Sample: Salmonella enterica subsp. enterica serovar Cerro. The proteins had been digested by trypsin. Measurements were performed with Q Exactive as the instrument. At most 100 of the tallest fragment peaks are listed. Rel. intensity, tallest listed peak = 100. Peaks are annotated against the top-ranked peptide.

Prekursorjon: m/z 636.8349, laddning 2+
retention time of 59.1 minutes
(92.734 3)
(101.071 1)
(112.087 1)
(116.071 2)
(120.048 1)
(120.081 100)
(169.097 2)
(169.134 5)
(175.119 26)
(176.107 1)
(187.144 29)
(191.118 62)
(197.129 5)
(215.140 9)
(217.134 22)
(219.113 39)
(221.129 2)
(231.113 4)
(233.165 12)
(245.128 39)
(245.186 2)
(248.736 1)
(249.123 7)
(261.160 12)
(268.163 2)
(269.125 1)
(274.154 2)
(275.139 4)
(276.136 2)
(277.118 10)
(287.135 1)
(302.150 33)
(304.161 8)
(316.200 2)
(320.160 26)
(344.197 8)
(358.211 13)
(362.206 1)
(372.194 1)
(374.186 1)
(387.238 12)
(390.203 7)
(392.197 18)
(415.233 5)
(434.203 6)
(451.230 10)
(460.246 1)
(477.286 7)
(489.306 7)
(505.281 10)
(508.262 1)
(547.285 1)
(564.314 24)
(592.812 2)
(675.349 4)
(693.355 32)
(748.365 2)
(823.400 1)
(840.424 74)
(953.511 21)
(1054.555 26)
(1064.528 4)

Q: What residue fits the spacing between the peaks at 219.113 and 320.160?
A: Measured gap 101.047 versus residue mass 101.048: a match to threonine (T).

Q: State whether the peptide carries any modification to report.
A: None.

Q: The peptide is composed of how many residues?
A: 10 amino acid residues.

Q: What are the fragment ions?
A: y1 (175.12); y2 (304.16); y3 (451.23); y4 (564.31); y5 (693.36); y6 (840.42); y7 (953.51); y8 (1054.56); b2 (219.11); b3 (320.16); y2-NH3 (287.14); y3-NH3 (434.20); y4-NH3 (547.29); y5-H2O (675.35); y6-NH3 (823.40); b3-H2O (302.15); b4-H2O (415.23); a2 (191.12); internal-TL-CO (187.14); internal-TL-H2O (197.13); internal-TL (215.14); internal-FT-CO (221.13); internal-FT-H2O (231.11); internal-LF-CO (233.17); internal-FT (249.12); internal-LF (261.16); internal-FE (277.12); internal-FTL-H2O (344.20); internal-FTL (362.21); internal-LFE-H2O (372.19); internal-LFE (390.20); imm. R-NH3 (112.09); imm. F (120.08)

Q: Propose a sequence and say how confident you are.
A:
- AFTLFELFER (confidence 99%)